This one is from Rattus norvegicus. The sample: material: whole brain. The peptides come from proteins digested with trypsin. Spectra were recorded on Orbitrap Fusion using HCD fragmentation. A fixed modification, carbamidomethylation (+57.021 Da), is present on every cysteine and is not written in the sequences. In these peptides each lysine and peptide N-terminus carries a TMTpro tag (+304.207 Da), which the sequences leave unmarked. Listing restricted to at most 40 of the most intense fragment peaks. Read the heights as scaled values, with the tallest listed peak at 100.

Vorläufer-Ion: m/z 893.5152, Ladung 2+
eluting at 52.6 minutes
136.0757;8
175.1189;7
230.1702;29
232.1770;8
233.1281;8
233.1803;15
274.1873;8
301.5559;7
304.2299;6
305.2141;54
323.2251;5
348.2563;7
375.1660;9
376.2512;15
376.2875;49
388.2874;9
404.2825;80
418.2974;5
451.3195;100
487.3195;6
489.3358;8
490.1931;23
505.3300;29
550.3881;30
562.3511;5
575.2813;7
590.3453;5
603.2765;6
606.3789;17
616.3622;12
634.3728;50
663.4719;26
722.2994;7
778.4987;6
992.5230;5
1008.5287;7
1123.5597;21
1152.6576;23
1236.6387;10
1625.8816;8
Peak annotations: Imm-Y = 136.0757; cleaved tag = 305.2141; int. PYN = 375.1660; a1 = 376.2875; b1 = 404.2825; y1 = 451.3195; b2-H2O = 487.3195; int. PYND = 490.1931; b2 = 505.3300; y2 = 550.3881; int. PYNDL = 603.2765; a3 = 606.3789; b3-H2O = 616.3622; b3 = 634.3728; y3 = 663.4719; y4 = 778.4987; b6 = 1008.5287; b7 = 1123.5597; y7 = 1152.6576; b8 = 1236.6387
Candidate sequences:
1. VTEPYNDLVK: very strong
Modifications: only the fixed ones
Formula: C69[13C]14H134N14[15N]4O24
Monoisotopic mass: 1785.0169 Da
Backbone bonds with an ion: 7 of 9
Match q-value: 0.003
Order not fixed by the main ion series: P4-N6